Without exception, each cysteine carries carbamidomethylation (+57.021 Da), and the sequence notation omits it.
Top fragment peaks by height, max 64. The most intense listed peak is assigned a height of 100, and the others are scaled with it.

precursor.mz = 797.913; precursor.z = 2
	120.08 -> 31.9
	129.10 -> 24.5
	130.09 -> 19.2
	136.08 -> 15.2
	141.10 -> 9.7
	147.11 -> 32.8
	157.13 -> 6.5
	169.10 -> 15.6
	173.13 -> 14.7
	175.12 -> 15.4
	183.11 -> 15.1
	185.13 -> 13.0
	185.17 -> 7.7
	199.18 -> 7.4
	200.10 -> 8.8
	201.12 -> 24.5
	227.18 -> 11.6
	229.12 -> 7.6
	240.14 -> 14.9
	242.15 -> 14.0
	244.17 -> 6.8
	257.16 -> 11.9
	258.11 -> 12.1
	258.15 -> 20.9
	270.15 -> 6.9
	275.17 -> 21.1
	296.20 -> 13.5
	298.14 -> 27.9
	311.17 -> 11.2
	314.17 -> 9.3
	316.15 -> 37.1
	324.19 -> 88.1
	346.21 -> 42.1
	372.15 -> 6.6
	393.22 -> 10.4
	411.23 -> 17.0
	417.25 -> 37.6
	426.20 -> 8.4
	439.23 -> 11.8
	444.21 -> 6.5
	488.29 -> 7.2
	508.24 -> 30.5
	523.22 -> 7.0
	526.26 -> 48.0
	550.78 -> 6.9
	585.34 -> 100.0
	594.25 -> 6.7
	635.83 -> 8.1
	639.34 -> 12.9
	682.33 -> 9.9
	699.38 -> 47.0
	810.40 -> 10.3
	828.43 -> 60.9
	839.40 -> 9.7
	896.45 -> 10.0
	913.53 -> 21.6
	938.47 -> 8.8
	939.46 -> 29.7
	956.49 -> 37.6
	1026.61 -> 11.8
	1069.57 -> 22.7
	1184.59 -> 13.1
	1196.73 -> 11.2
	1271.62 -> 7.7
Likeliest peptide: (pyro)-QVLSDLQENPAAAQK
Confidence: very high, 99%
Runners-up: -
Elemental formula: C68H111N19O25 | Calculated monoisotopic mass: 1593.7999 Da | Matched intensity: 78% | Neutral mass: 1593.811 Da | Residues whose order the peaks leave open: Q1-L3
Annotated peaks: 129.10: y1-H2O | 130.09: y1-NH3 | 141.10: internal PA-CO | 147.11: y1 | 169.10: internal PA | 173.13: internal LS-CO | 183.11: a2 | 200.10: internal AQ | 201.12: internal LS | 229.12: internal DL | 240.14: internal PAA | 242.15: internal LQ | 257.16: y2-H2O | 258.11: internal QE | 258.15: y2-NH3 | 275.17: y2 | 296.20: a3 | 298.14: internal LSD-H2O | 311.17: internal PAAA | 316.15: internal LSD | 324.19: b3 | 346.21: y3 | 372.15: internal QEN | 393.22: b4-H2O | 411.23: b4 | 417.25: y4 | 444.21: internal SDLQ | 488.29: y5 | 508.24: b5-H2O | 526.26: b5 | 585.34: y6 | 639.34: b6 | 699.38: y7 | 828.43: y8 | 896.45: b8 | 939.46: y9-NH3 | 956.49: y9 | 1069.57: y10 | 1184.59: y11

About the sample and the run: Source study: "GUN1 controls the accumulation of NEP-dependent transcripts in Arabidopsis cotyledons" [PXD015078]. The biological source of the sample is Arabidopsis thaliana. The sample: strain: Col-0; genotype: wild type; material: seedlings (cotyledons); treatment: lincomycin; time: 6 days after sowing; extract: soluble protein fraction. Digestion enzyme: trypsin. Spectra were acquired on Q Exactive.